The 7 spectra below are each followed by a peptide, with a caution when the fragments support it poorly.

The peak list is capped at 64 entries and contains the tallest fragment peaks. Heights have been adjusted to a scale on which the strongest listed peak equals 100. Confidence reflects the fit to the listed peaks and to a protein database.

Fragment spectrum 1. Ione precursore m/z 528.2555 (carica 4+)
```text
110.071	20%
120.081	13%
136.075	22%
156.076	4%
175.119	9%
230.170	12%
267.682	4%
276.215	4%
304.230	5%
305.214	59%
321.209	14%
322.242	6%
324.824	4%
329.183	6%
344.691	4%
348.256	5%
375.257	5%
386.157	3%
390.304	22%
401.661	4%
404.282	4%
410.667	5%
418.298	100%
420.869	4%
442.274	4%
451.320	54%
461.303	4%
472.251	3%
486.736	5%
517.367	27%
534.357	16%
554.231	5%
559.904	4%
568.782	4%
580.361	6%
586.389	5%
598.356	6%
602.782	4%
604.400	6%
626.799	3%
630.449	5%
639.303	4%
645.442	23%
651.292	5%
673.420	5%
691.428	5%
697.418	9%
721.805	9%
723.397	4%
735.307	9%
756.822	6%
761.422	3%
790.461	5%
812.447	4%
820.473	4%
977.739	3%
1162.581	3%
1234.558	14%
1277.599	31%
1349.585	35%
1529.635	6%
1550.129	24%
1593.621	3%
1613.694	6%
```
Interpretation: [TMTpro]-LVSSENFDDYM[Oxidation]K[TMTpro] + a calcium ion in place of two protons (+37.947 Da) (site open)
Chance of being right: 90%
Alternative assignments: -
Interpreted peaks: y1 451.320 | y2 598.356 | y3 761.422 | y7(2+) 626.799 | y10 1593.621 | b1 418.298 | b2 517.367 | b3 604.400 | b4 691.428 | b8 1234.558 | b9 1349.585 | y2-CH4SO 534.357 | y3-CH4SO 697.418 | y4-CH4SO 812.447 | y10-CH4SO 1529.635 | b3-H2O 586.389 | b4-H2O 673.420 | a1 390.304 | imm(F) 120.081 | imm(Y) 136.075 | whole tag 305.214

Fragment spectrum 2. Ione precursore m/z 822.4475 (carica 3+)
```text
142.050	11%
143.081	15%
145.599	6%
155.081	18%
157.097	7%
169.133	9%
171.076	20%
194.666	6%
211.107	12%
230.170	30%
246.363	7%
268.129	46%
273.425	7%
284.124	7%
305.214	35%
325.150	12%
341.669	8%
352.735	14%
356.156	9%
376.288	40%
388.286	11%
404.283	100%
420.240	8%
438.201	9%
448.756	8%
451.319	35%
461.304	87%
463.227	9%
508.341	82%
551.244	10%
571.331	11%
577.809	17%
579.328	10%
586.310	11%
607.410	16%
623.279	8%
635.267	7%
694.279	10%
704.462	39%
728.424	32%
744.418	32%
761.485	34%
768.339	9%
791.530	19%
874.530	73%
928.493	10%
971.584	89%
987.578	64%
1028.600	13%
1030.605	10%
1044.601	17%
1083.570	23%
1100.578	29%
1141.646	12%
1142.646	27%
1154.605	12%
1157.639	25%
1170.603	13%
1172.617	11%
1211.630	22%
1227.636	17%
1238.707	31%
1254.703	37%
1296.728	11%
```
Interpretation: [TMTpro]-VGPP[Oxidation]GPSGNAGPP[Oxidation]GP[Oxidation]P[Oxidation]GPVGK[TMTpro]
Chance of being right: 35%
Alternative assignments: [TMTpro]-VGPP[Oxidation]GPSGNAGP[Oxidation]P[Oxidation]GPP[Oxidation]GPVGK[TMTpro] - 30%
Positional isomers that this scan does not fully resolve.
Interpreted peaks for the leading candidate: y1 451.319 | y2 508.341 | y3 607.410 | y4 704.462 | y4(2+) 352.735 | y5 761.485 | y6 874.530 | y7 987.578 | y8 1044.601 | y9 1157.639 | y9(2+) 579.328 | y10 1254.703 | b1 404.283 | b2 461.304 | b5 728.424 | b9 1083.570 | b10 1154.605 | b11 1211.630 | a1 376.288 | P[Oxidation]G-CO internal 143.081 | GP internal 155.081 | VG internal 157.097 | P[Oxidation]G internal 171.076 | PP[Oxidation] internal 211.107 | GPP[Oxidation] internal 268.129 | P[Oxidation]GP[Oxidation] internal 284.124 | GPP[Oxidation]G internal 325.150 | PSGN internal 356.156 | PP[Oxidation]GP[Oxidation]P[Oxidation]G internal 551.244 | whole tag 305.214

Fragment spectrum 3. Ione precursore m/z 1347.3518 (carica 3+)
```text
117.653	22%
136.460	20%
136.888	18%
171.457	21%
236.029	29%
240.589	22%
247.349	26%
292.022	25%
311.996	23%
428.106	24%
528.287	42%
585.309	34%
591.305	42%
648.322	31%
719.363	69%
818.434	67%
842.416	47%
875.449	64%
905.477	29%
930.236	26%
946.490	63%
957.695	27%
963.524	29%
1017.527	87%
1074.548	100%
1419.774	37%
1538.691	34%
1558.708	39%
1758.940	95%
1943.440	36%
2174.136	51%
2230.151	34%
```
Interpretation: no reliable match

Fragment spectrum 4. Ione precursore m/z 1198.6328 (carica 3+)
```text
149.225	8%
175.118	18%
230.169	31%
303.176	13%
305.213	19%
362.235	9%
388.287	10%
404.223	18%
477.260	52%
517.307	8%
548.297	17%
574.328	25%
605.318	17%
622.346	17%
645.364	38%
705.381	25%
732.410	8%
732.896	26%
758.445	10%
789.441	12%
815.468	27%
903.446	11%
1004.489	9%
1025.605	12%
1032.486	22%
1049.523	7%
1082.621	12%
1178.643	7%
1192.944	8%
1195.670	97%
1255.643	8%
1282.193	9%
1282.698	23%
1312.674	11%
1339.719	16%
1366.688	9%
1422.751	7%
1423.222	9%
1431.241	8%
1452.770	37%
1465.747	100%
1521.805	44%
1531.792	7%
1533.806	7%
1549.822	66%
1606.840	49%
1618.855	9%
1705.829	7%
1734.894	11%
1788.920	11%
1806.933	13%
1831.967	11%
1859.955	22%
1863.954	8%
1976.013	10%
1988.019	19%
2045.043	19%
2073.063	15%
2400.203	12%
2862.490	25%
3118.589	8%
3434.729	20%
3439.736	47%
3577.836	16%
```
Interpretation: [TMTpro]-GDAGQP[Oxidation]GEK[TMTpro]GPP[Oxidation]GAQGPP[Oxidation]GSP[Oxidation]GPLGIAGLTGAR
Chance of being right: 75%
Alternative assignments: -
Interpreted peaks: y1 175.118 | y3 303.176 | y4 404.223 | y5 517.307 | y6 574.328 | y7 645.364 | y8 758.445 | y9 815.468 | y11 1025.605 | y12 1082.621 | y13 1195.670 | y14 1282.698 | y15 1339.719 | y16 1452.770 | y17 1549.822 | y18 1606.840 | y19 1734.894 | y22 1976.013 | y23 2073.063 | y28(2+) 1431.241 | b1 362.235 | b2 477.260 | b3 548.297 | b4 605.318 | b7 903.446 | b8 1032.486 | b9(2+) 732.896 | b10 1521.805 | b11 1618.855 | b13 1788.920 | b14 1859.955 | b15 1988.019 | b16 2045.043 | y13-NH3 1178.643 | a8 1004.489 | a14 1831.967 | prec-NH3(3+) 1192.944 | P[Oxidation]GEK[TMTpro]G internal 789.441 | whole tag 305.213

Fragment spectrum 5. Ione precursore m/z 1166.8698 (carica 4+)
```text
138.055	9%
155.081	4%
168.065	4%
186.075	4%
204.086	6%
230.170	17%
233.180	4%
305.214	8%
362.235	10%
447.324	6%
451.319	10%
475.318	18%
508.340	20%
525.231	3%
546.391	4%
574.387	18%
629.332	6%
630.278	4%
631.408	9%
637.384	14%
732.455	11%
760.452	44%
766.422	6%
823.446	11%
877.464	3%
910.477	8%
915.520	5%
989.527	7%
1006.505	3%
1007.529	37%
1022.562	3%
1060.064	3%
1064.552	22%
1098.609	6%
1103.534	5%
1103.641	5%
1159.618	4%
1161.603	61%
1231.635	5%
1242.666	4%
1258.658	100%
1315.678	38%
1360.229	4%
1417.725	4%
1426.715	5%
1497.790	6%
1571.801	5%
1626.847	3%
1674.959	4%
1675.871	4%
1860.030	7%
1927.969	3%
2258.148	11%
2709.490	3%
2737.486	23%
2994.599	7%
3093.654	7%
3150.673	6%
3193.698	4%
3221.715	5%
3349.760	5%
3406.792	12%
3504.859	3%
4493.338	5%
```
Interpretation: [TMTpro]-GLVGEP[Oxidation]GPAGSK[TMTpro]GESGNK[TMTpro]GEP[Oxidation]GSVGAQGPPGPSGEEGK[TMTpro]
Chance of being right: 65%
Alternative assignments: -
Interpreted peaks: y1 451.319 | y2 508.340 | y3 637.384 | y4 766.422 | y5 823.446 | y6 910.477 | y7 1007.529 | y8 1064.552 | y9 1161.603 | y10 1258.658 | y11 1315.678 | y14 1571.801 | y18 1927.969 | b1 362.235 | b2 475.318 | b3 574.387 | b4 631.408 | b5 760.452 | b9 1098.609 | b11 1242.666 | b12 1674.959 | b17(2+) 1060.064 | b20 2737.486 | b23 2994.599 | b23(2+) 1497.790 | b24 3093.654 | b25 3150.673 | b26 3221.715 | b27 3349.760 | b28 3406.792 | y7-H2O 989.527 | y12-NH3 1426.715 | b20-H2O(2+) 1360.229 | a2 447.324 | a3 546.391 | a5 732.455 | a20 2709.490 | GP internal 155.081 | PGPSGE internal 525.231 | whole tag 305.214

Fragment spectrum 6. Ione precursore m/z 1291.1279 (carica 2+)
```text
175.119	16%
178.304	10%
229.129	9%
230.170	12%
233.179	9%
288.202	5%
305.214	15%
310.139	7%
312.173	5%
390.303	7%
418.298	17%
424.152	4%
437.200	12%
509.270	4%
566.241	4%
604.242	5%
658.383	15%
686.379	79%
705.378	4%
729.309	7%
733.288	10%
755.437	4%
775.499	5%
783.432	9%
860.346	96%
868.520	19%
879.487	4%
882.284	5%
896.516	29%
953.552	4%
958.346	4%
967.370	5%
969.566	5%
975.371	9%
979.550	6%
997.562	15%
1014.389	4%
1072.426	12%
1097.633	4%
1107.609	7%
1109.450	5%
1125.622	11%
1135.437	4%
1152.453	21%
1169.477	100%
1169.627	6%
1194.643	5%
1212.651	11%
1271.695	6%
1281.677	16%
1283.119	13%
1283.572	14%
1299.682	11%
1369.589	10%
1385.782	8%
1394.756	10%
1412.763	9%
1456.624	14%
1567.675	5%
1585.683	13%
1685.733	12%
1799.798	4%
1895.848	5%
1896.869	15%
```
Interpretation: [+304.2071]-LD[-18.0106]GNPLTQSSLPPDMYEC[+45.9877]LR
Chance of being right: 40%
Alternative assignments: -
Interpreted peaks: y1 175.119 | y2 288.202 | y3 437.200 | y4 566.241 | y5 729.309 | y6 860.346 | y7 975.371 | y8 1072.426 | y9 1169.477 | y11 1369.589 | y12 1456.624 | y14 1685.733 | b1 418.298 | b4 686.379 | b5 783.432 | b6 896.516 | b7 997.562 | b8 1125.622 | b9 1212.651 | b10 1299.682 | b11 1412.763 | y7-NH3 958.346 | y9-NH3 1152.453 | b6-NH3 879.487 | b7-H2O 979.550 | b8-H2O 1107.609 | b9-H2O 1194.643 | b10-H2O 1281.677 | b11-H2O 1394.756 | a1 390.303 | a4 658.383 | a5 755.437 | a6 868.520 | a7 969.566 | a8 1097.633 | a10 1271.695 | PPD internal 310.139 | MYE internal 424.152 | PPDMY internal 604.242 | PPDMYE internal 733.288 | whole tag 305.214

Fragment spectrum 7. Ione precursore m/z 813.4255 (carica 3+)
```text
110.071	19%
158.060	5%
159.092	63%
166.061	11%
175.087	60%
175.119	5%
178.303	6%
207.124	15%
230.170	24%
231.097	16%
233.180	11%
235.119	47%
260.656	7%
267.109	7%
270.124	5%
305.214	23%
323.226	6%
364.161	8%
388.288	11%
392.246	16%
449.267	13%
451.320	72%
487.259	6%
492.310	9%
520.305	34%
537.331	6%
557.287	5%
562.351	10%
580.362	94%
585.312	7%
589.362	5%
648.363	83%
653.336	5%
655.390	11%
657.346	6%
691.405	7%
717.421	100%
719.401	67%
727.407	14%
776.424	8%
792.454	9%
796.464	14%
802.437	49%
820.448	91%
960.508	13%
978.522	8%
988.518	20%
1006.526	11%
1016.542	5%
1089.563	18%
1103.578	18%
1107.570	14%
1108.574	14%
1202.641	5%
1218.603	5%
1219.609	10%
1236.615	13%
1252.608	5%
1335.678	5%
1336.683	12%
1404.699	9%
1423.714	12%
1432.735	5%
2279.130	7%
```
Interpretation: [TMTpro]-SGAQATWTEVSW[Oxidation]PHEK[TMTpro]
Chance of being right: 65%
Alternative assignments: [TMTpro]-SGAQATWTEVSWP[Oxidation]HEK[TMTpro] - 10%
Positional isomers that this scan does not fully resolve.
Interpreted peaks for the leading candidate: y1 451.320 | y2 580.362 | y3 717.421 | y5 1016.542 | y6 1103.578 | y7 1202.641 | y9 1432.735 | b1 392.246 | b2 449.267 | b3 520.305 | b4 648.363 | b5 719.401 | b6 820.448 | b7 1006.526 | b8 1107.570 | b9 1236.615 | b10 1335.678 | y2-H2O 562.351 | y4-H2O 796.464 | y8-H2O(2+) 657.346 | b6-H2O 802.437 | b7-H2O 988.518 | b8-H2O 1089.563 | b9-H2O 1218.603 | b11-H2O 1404.699 | a3 492.310 | a5 691.405 | a6 792.454 | PH-CO internal 207.124 | TE internal 231.097 | PH internal 235.119 | HE internal 267.109 | PHE internal 364.161 | imm(H) 110.071 | imm(W) 159.092 | whole tag 305.214 | b8 M+1 1108.574

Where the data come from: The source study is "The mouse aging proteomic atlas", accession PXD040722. Sample origin: Mus musculus. Proteins were digested with trypsin. Data were collected on Orbitrap Fusion Lumos.